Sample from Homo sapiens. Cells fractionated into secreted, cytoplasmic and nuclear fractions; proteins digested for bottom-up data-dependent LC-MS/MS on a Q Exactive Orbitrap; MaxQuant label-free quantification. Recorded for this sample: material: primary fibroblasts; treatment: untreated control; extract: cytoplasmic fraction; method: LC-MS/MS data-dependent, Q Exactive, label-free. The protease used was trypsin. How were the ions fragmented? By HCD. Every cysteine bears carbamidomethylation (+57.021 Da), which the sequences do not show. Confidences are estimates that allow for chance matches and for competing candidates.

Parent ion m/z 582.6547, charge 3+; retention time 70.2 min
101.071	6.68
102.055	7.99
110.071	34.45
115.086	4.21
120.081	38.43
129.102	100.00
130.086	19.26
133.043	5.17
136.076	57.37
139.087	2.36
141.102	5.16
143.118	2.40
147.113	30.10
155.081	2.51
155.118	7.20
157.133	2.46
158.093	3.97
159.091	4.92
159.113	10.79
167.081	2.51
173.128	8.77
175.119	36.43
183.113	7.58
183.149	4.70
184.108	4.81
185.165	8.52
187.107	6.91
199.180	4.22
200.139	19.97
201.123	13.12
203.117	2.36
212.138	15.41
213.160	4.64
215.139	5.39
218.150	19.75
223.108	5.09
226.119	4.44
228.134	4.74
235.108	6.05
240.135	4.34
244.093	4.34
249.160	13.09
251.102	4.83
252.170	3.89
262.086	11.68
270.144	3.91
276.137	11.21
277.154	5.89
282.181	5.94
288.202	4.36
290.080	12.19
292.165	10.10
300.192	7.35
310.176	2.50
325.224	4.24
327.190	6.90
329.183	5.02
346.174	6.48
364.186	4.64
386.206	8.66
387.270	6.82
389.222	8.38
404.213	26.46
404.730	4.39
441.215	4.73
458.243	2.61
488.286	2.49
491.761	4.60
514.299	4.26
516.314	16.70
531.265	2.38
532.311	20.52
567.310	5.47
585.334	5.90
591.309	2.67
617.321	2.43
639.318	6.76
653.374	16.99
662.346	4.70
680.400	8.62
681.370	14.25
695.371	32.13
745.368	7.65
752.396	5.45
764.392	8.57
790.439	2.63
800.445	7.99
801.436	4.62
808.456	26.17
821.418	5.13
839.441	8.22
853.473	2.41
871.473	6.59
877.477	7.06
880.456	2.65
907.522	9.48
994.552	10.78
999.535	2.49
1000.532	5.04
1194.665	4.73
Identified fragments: y_1-H2O at 129.102, imm Y at 136.076, y_6 at 695.371, y_1 at 147.113, y_4 at 404.213, y_7 at 808.456, y_5 at 532.311, y_2-H2O at 200.139, y_2 at 218.150, y_1-NH3 at 130.086, b_2-CH4SO at 212.138, y_2-NH3 at 201.123, b_2 at 276.137, y_9 at 994.552, y_8 at 907.522, y_4-H2O at 386.206, b_3 at 389.222, b_7 at 839.441, imm E at 102.055, internal LSV at 300.192, b_5 at 639.318, internal LYS-H2O at 346.174, internal LSV-H2O at 282.181, b_6 at 752.396, b_7-H2O at 821.418, y_3-H2O at 329.183, y_11 at 1194.665, internal LYS at 364.186, y_7++ at 404.730, y_5-H2O at 514.299, b_3-CH4SO at 325.224, y_7-H2O at 790.439, b_4-CH4SO at 488.286
Match: M[Oxidation]KLYSLSVLYKGEAK (99%)
PTMs: oxidation on M1 | Monoisotopic mass: 1744.9433 Da | Error: -0.6 ppm | Intensity explained: 51% | Protein match: Synaptobrevin homolog YKT6 (YKT6, O15498) | Protein positions: 1-15 | Taxon: Homo sapiens | Observed mass: 1744.942 Da | Order not fixed by the main ion series: M1-K2, G12-E13
Likely co-fragmented peptide: IRM[Oxidation]NVDQAFHELVR (3+, m/z 581.97): y_1 at 175.119, y_3 at 387.270, y_4 at 516.314, y_5 at 653.374, b_6 at 745.368, y_6 at 800.445, y_7 at 871.473, y_8 at 999.535